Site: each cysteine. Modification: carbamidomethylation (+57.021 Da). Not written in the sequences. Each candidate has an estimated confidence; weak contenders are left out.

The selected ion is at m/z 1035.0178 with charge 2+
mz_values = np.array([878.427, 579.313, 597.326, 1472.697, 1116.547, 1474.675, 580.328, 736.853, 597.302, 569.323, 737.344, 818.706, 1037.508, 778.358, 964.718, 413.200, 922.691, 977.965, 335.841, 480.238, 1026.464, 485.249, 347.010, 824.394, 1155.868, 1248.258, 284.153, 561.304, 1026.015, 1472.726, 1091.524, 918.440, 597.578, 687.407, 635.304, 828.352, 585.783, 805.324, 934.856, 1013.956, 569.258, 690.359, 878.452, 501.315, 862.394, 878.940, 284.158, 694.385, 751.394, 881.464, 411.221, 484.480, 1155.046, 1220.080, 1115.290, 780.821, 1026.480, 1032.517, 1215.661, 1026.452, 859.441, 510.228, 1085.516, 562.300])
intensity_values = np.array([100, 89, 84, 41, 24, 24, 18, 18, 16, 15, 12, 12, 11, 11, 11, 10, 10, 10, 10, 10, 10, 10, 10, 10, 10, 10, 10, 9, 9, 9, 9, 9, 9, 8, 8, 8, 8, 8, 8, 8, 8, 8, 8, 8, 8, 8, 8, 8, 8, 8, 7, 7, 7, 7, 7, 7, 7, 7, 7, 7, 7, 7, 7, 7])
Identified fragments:
1116.547 → y10
1472.697 → y14
736.853 → y14(2+)
878.427 → y17(2+)
411.221 → b4
597.326 → b6
694.385 → b7
751.394 → b8
585.783 → y11-17(2+)
579.313 → b6-18
1032.517 → b11-18
1026.015 → parent-18(2+)
Peptide candidates:
1. EALPSVPGMAPGEEISDLEK | 0.90
PTMs: none; Molecular formula: C89H145N21O33S; Calculated mass: 2068.0034 Da; Bond coverage: 6 of 19; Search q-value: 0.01; Protein: Snf7 family protein (NEF87_001478, A0ABY6HNU2); Residues: 188-207; Neutral mass: 2068.021 Da; Order not fixed by the main ion series: E1-L3, S5-V6, M9-A10, P11-K20

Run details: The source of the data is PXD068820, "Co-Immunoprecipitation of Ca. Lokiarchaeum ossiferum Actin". The analysed material came from Candidatus Lokiarchaeum ossiferum. Sample details: material: formaldehyde-crosslinked cell lysate; treatment: anti-Lokiactin antibody pull-down; extract: immunoprecipitation, on-bead digest. The proteins were cleaved with trypsin. Instrument for these spectra: timsTOF HT.